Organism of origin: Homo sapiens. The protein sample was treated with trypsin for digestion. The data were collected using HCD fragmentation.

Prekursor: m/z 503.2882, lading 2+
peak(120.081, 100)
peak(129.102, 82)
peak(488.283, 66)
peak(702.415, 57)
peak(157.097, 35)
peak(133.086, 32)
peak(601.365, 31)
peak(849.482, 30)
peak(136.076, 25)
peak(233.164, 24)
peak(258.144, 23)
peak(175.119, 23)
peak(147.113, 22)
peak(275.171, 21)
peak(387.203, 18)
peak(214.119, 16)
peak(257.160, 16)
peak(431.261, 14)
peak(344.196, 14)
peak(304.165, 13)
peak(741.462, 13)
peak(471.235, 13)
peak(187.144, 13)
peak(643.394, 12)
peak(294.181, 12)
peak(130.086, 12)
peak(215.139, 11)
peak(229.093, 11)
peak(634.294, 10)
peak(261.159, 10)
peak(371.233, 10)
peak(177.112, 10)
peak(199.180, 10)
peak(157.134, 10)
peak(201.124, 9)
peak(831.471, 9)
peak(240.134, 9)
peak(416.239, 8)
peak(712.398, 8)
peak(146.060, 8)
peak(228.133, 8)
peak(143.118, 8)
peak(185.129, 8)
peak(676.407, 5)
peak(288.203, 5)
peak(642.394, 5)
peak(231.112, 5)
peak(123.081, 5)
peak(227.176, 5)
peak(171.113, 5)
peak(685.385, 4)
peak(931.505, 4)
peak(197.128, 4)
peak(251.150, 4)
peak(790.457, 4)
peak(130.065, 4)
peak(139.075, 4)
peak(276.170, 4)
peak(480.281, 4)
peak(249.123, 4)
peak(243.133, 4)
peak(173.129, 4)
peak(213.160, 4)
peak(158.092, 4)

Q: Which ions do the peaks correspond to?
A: 147.113 is y1 | 275.171 is y2 | 431.261 is y4 | 488.283 is y5 | 601.365 is y6 | 702.415 is y7 | 849.482 is y8 | 157.097 is b1 | 304.165 is b2 | 130.086 is y1-NH3 | 257.160 is y2-H2O | 258.144 is y2-NH3 | 685.385 is y7-NH3 | 831.471 is y8-H2O | 416.239 is y8-H2O++ | 387.203 is b3-H2O | 129.102 is a1 | 276.170 is a2 | 143.118 is internal-IG-CO | 171.113 is internal-IG | 187.144 is internal-TI-CO | 197.128 is internal-TI-H2O | 214.119 is internal-GGV | 215.139 is internal-TI | 228.133 is internal-VQ | 231.112 is internal-FT-H2O | 249.123 is internal-FT | 120.081 is imm F

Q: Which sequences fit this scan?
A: (carb)-LFTIGGVQK, probability 99%

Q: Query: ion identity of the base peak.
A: The signal at m/z 120.081 is annotated imm F: the immonium ion of phenylalanine.

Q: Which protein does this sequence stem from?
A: WD repeat and HMG-box DNA-binding protein 1 (WDHD1, O75717), residues 556 to 564.

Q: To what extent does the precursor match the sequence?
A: Theory gives m/z 503.2900; the error is then -3.6 ppm.

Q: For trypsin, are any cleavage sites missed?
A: There are none.